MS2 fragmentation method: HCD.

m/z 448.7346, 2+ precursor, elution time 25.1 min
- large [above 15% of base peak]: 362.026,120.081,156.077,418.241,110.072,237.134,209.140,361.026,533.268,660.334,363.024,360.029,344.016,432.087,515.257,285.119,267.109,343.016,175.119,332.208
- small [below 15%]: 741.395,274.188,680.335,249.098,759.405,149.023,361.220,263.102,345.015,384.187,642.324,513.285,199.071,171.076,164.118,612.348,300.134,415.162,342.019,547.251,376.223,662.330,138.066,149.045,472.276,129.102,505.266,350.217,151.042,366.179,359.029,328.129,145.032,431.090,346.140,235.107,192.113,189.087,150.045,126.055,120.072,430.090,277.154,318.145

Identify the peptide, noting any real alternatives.
HVLYVEH
Certainty: 99%

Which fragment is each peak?
156.077 -> y(1) +H | 285.119 -> y(2) +E | 384.187 -> y(3) +V | 547.251 -> y(4) +Y | 660.334 -> y(5) +L | 759.405 -> y(6) +V | 237.134 -> b(2) +HV | 350.217 -> b(3) +L | 513.285 -> b(4) +Y | 612.348 -> b(5) +V | 741.395 -> b(6) +E | 138.066 -> y(1)-H2O | 267.109 -> y(2)-H2O | 366.179 -> y(3)-H2O | 642.324 -> y(5)-H2O | 332.208 -> b(3)-H2O | 209.140 -> a(2) | 376.223 -> internal-VLY | 505.266 -> internal-LYVE | 110.072 -> Imm-H

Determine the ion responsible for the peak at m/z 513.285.
The ion at m/z 513.285 is b(4), corresponding to the first 4 residues (HVLY), charge 1+.

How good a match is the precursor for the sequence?
Expected m/z 448.7349; deviation -0.6 ppm.

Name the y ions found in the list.
y1, y2, y3, y4, y5 and y6.

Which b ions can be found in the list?
b2, b3, b4, b5 and b6.